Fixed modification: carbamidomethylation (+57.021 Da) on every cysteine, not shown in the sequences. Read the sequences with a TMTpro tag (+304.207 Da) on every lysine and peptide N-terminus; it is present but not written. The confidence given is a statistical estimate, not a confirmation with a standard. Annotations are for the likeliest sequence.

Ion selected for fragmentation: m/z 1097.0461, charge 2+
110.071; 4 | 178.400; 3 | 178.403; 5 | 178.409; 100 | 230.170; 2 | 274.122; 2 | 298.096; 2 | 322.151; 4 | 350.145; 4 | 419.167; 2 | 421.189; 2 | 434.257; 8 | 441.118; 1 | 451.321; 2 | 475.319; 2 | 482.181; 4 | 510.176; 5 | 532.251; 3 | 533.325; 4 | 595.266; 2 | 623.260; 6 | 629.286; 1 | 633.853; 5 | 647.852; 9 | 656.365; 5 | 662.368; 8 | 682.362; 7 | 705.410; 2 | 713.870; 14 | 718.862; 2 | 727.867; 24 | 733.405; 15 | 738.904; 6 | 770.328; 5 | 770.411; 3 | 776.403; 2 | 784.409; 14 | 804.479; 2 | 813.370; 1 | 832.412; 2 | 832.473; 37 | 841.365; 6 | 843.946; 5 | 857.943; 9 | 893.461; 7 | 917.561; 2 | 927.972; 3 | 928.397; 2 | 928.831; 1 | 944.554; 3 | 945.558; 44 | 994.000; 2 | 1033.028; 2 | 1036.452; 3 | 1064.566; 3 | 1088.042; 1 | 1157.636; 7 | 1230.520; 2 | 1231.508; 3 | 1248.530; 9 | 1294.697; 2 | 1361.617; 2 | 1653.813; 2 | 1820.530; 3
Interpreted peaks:
- 945.558: b6
- 832.473: b5
- 727.867: b10²⁺
- 733.405: b4
- 784.409: b11²⁺
- 647.852: b9²⁺
- 857.943: b12²⁺
- 1248.530: y11
- 434.257: b1
- 662.368: b3
- 1157.636: b8
- 893.461: b13²⁺
- 623.260: PDHCI internal
- 510.176: PDHC internal
- 770.328: PDHCIF internal
- 350.145: PDH internal
- 533.325: b2
- 110.071: immonium H
- 1231.508: y11-NH3
- 1036.452: y9
- 927.972: b14-H2O²⁺
- 804.479: a5
- 298.096: HC internal
- 1230.520: y11-H2O
- 718.862: b10-H2O²⁺
- 421.189: CIF internal
- 1361.617: y12
- 1294.697: b9
- 274.122: CI internal
- 994.000: b15²⁺
- 705.410: a4
- 917.561: a6
- 1088.042: precursor-H2O²⁺
Leading candidate: EVEAVIPDHCIFASNTS
Match confidence: secure
Alternatives: none
Modified residues: only the fixed ones; Molecular formula: C89[13C]7H150N22[15N]2O32S; Theoretical neutral mass: 2192.0744 Da; Mass error: +1.5 ppm; Intensity explained: 55%; Bond coverage: 13 of 16; Protein: Trifunctional enzyme subunit alpha, mitochondrial (HADHA, P40939); Residues: 461-477; Protein's organism: Homo sapiens; Precursor neutral mass: 2192.078 Da; Specificity: one end was not made by the enzyme; Order not shown by the fragments: P7-D8, S14-N15, T16-S17

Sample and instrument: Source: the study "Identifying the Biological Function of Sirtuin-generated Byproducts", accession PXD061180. The sample was sourced from Homo sapiens. The sample: strain: HCT116; material: cell lysate; extract: soluble fraction after 48-58 °C heat gradient; multiplexed treatments: water control, O-acetyl-ADP-ribose, ADP-ribose, nicotinamide, NAD, AMP (1 mM each). The protease here was trypsin. Which instrument and fragmentation? Orbitrap Fusion Lumos and HCD.